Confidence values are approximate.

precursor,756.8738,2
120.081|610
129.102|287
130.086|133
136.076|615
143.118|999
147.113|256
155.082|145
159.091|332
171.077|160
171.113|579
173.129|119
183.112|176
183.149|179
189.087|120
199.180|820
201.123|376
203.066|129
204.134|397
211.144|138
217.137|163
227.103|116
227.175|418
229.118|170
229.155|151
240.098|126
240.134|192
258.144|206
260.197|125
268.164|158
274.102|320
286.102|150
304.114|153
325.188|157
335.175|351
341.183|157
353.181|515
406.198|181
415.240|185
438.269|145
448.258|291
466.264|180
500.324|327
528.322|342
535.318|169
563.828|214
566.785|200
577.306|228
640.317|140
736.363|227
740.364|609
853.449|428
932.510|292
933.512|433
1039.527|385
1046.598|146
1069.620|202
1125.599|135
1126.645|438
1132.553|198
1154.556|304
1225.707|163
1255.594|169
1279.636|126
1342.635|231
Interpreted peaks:
| m/z | ion |
|---|---|
| 143.118 | a2 |
| 136.076 | Y immonium |
| 740.364 | y6 |
| 171.113 | b2 |
| 853.449 | y7 |
| 204.134 | y2 |
| 1039.527 | y8 |
| 335.175 | y3 |
| 159.091 | W immonium |
| 1154.556 | y9 |
| 448.258 | y4 |
| 129.102 | y1-H2O |
| 147.113 | y1 |
| 1342.635 | y11 |
| 577.306 | y5 |
| 258.144 | b3 |
| 240.134 | b3-H2O |
| 406.198 | internal-LYE |
| 1255.594 | y10 |
| 341.183 | b4-H2O |
| 304.114 | internal-STD |
| 286.102 | internal-STD-H2O |
| 130.086 | y1-NH3 |
Best match: GLSTDWLYELMGK
Posterior probability: 0.99
Mods: none
Calculated mass: 1511.7330 Da
Matched intensity: 44%
Cleavages seen: 11 of 12
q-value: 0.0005

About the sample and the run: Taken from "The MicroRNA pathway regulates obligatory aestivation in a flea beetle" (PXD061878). Species of origin: Psylliodes chrysocephalus. Sample conditions: material: whole body, adult females (pool of 4). The proteins underwent trypsin digestion. The measurements used Q Exactive as the mass spectrometer and HCD for fragmentation.